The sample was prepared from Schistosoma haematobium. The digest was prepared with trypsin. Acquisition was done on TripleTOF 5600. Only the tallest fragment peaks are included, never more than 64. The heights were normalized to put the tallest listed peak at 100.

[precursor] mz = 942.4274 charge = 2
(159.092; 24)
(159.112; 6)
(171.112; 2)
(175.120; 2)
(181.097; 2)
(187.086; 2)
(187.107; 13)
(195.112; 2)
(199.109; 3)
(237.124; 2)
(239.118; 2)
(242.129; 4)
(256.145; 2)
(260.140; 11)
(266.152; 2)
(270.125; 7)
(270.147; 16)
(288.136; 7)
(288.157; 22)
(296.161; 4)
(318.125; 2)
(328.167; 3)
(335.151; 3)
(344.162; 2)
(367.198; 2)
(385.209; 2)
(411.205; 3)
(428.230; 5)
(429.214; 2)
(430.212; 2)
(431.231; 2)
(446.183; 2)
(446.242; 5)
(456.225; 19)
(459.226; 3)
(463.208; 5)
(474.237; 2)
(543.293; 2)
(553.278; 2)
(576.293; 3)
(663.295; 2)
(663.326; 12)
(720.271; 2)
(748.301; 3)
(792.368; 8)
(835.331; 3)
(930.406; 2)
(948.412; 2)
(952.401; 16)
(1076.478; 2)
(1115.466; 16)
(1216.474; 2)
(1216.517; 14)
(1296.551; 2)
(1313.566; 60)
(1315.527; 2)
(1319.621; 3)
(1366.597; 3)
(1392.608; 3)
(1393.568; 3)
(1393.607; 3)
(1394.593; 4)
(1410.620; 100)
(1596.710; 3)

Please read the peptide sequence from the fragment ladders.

The neutral mass is 1882.840 Da for the 2+ precursor at m/z 942.4274.

The y ions, taken from the C-terminus, build up from water plus a proton (19.018):
y1 175.120: +156.102 = R
y2 335.151: +160.031 = C(+57.02)
y3 463.208: +128.057 = Q
y4 576.293: +113.085 = L/I
y5 663.326: +87.033 = S
y6 792.368: +129.042 = E
y7 952.401: +160.033 = C(+57.02)
y8 1115.466: +163.065 = Y
y9 1216.517: +101.051 = T
y10 1313.566: +97.049 = P
y11 1410.620: +97.054 = P
y12 1596.710: +186.090 = W
Subtract the last y ion from the whole peptide (MH+): 287.14 = tentatively M + R, or T + W, order unknown

Beginning at a proton (1.007), read the b ions from the N-terminus:
b2 187.107: +186.100 = tentatively S + V, order unknown
b3 288.157: +101.050 = T
b4 474.237: +186.080 = W

Combined: <gap 186.100>TWPPTYC(cam)ESLQC(cam)R. These steps give only the mass of each gap. Read L as L or I.

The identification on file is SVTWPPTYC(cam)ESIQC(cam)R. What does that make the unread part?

186.100 Da is SV, whose residues add up to 186.100.
The whole peptide comes to 1882.834 Da, against 1882.840 measured.

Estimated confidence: high, 99%
Annotation:
ion	m/z
imm(W)	159.092
a2	159.112
internal PT-CO	171.112
y1	175.120
internal PT-H2O	181.097
b2	187.107
internal PP	195.112
internal PT	199.109
internal TW-CO	260.140
internal TW-H2O	270.125
b3-H2O	270.147
internal TW	288.136
b3	288.157
internal PPT	296.161
y2-NH3	318.125
y2	335.151
y3-NH3	446.183
a4	446.242
b4-H2O	456.225
internal PPTY	459.226
y3	463.208
b4	474.237
b5-H2O	553.278
y4	576.293
y5	663.326
internal PPTYC(cam)E	748.301
y6	792.368
y7	952.401
y8	1115.466
y9	1216.517
y10-NH3	1296.551
y10	1313.566
y11-H2O	1392.608
y11-H2O iso1	1393.607
y11	1410.620
y12	1596.710